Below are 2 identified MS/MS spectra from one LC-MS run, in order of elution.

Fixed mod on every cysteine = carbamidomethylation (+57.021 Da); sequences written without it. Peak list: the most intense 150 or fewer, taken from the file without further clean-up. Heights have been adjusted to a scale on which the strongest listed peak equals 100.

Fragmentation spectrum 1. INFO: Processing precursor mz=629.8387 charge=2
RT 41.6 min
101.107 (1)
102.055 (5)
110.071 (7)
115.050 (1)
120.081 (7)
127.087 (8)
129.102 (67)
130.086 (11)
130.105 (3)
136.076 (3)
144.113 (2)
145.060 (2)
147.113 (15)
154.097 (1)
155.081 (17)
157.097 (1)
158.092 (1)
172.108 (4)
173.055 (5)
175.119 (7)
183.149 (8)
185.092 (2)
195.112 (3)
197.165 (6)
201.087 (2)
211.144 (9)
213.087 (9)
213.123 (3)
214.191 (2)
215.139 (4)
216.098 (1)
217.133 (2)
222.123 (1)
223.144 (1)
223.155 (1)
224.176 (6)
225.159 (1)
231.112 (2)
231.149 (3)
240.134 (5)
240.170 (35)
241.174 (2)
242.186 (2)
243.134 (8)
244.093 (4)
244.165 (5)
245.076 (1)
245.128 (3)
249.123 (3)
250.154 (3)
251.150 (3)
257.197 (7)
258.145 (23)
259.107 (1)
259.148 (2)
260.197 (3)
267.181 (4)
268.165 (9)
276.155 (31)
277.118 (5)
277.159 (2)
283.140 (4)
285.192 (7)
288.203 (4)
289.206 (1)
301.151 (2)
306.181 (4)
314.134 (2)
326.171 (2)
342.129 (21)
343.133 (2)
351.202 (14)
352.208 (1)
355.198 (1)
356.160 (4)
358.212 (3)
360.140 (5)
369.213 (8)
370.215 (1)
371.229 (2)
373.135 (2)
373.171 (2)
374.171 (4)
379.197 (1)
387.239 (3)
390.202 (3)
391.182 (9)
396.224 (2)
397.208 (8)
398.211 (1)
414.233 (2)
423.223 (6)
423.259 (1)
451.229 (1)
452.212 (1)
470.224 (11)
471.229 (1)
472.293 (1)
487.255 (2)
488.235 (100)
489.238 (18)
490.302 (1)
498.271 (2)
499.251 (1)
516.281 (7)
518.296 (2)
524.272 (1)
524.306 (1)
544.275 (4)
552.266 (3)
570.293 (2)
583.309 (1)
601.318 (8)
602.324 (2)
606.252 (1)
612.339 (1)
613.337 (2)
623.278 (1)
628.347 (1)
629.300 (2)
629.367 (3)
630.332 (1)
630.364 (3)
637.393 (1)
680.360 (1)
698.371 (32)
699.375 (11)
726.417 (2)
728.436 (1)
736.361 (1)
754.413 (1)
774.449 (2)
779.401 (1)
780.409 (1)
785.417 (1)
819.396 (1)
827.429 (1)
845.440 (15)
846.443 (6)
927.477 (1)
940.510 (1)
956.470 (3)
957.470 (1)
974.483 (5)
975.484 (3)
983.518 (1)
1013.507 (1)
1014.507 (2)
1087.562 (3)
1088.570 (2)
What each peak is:
y1 147.113
y2 276.155
y3 391.182
y4 488.235
y5 601.318
y6 698.371
y7 845.440
y7²⁺ 423.223
y8 974.483
y9 1087.562
b1 172.108
b2 285.192
b3 414.233
b8 983.518
y1-H2O 129.102
y1-NH3 130.086
y2-H2O 258.145
y3-H2O 373.171
y4-H2O 470.224
y5-H2O 583.309
y6-H2O 680.360
y7-H2O 827.429
y8-H2O 956.470
b2-H2O 267.181
b2-NH3 268.165
b3-H2O 396.224
b3-NH3 397.208
b4-NH3 544.275
b6-NH3 754.413
a1 144.113
a2 257.197
internal PL-CO 183.149
internal PD-CO 185.092
internal PL 211.144
internal PD 213.087
internal IE-CO 215.139
internal FP-CO 217.133
internal IE 243.134
internal DE 245.076
internal FP 245.128
internal EF-CO 249.123
internal EF-H2O 259.107
internal EF 277.118
internal LPD 326.171
internal PDE 342.129
internal EFP-H2O 356.160
internal FPL 358.212
internal EFP 374.171
internal IEF 390.202
internal IEFP 487.255
internal PLPDE 552.266
imm K 101.107
imm E 102.055
imm F 120.081
y1-H2O isotope 130.105
y2-H2O isotope 259.148
y2 isotope 277.159
internal PDE isotope 343.133
b3-NH3 isotope 398.211
y4-H2O isotope 471.229
y4 isotope 489.238
y5 isotope 602.324
y6 isotope 699.375
y7 isotope 846.443
y8-H2O isotope 957.470
y8 isotope 975.484
y9 isotope 1088.570
Likeliest peptide: (carb)-KIEFPLPDEK
Estimated confidence: 99%
Modifications: carbamylation on the N-terminus

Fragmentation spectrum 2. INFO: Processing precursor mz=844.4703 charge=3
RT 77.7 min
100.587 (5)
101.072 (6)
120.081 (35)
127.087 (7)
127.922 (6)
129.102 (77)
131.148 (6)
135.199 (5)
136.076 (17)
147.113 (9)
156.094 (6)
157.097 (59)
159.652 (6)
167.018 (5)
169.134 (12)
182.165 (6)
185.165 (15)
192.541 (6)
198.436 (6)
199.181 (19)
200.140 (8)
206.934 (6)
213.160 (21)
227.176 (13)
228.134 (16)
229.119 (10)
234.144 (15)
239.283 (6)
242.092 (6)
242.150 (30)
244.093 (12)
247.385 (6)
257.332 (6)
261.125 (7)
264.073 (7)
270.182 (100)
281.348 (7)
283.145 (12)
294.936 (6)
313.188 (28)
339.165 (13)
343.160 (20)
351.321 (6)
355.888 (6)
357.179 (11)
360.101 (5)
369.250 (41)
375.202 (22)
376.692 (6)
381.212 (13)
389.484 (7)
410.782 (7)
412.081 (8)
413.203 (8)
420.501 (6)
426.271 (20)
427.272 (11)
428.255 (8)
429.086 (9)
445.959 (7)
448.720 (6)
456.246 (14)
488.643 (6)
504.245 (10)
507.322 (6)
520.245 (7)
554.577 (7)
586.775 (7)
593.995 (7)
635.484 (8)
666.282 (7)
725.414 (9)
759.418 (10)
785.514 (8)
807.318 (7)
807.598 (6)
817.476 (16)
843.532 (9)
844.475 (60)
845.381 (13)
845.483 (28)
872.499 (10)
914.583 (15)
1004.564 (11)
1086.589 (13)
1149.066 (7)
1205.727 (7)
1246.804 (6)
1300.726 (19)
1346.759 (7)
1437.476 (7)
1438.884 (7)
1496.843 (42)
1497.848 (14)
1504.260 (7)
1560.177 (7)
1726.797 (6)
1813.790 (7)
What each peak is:
y1 147.113
y2 234.144
y3 381.212
y6 759.418
y9 1086.589
y11 1300.726
y13 1496.843
b1 157.097
b2 270.182
b3 369.250
b6 725.414
a1 129.102
internal ENL-H2O 339.165
internal VEN 343.160
internal ENL 357.179
internal NLF 375.202
internal IVEN 456.246
internal ENLF 504.245
imm Q 101.072
imm F 120.081
imm Y 136.076
y13 isotope 1497.848
Likeliest peptide: (carb)-IIVENLFYPVTLDVLHQIFSK
Estimated confidence: 99%
Modifications: carbamylation on the N-terminus

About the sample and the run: The origin of the sample is Homo sapiens. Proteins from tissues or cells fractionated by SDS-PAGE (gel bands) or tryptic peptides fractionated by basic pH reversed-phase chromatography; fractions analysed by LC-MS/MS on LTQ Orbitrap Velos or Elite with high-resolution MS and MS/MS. Enzymatic digestion was performed using trypsin. Tandem mass spectra were obtained by HCD.